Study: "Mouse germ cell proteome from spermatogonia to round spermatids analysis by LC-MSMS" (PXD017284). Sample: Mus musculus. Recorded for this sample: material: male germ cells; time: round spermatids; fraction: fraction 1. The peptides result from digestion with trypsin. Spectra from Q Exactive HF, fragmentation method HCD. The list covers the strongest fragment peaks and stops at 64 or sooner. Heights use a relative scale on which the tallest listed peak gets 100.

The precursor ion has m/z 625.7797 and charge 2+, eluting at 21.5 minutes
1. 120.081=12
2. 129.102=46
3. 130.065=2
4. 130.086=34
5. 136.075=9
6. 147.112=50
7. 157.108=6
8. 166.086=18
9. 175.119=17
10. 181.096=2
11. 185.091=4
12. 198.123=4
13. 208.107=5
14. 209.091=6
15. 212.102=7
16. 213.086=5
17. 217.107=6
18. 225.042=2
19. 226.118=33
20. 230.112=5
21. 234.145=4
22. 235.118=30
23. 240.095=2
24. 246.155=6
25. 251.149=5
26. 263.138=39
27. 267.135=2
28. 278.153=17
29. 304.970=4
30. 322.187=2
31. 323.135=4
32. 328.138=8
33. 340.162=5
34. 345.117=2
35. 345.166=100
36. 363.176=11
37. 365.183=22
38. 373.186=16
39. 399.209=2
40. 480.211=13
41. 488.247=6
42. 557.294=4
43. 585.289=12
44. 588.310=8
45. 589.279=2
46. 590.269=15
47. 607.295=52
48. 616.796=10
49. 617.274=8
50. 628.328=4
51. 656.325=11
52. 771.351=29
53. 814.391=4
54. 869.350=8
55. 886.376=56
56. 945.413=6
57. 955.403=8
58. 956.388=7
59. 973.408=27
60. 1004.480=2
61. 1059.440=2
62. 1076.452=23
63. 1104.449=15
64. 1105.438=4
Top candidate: RQGGWADDSMK
Conf.: secure
Runners-up: none
PTMs: none | Formula: C51H79N17O18S | Share of listed intensity explained: 45% | Backbone bonds with an ion: 7 of 10 | Source protein: Intraflagellar transport protein 43 homolog (Ift43, Q9DA69) | Position in protein: 58-68
Labelled peaks:
  129.102 y1-18
  130.086 y1-17
  147.112 y1
  278.153 y2
  365.183 y3
  399.209 b4
  480.211 y4
  557.294 a5
  585.289 b5
  617.274 precursor-17^2
  628.328 a6
  656.325 b6
  771.351 b7
  869.350 b8-17
  886.376 b8
  945.413 a9
  955.403 b9-18
  956.388 b9-17
  973.408 b9
  1076.452 y10-18
  1104.449 b10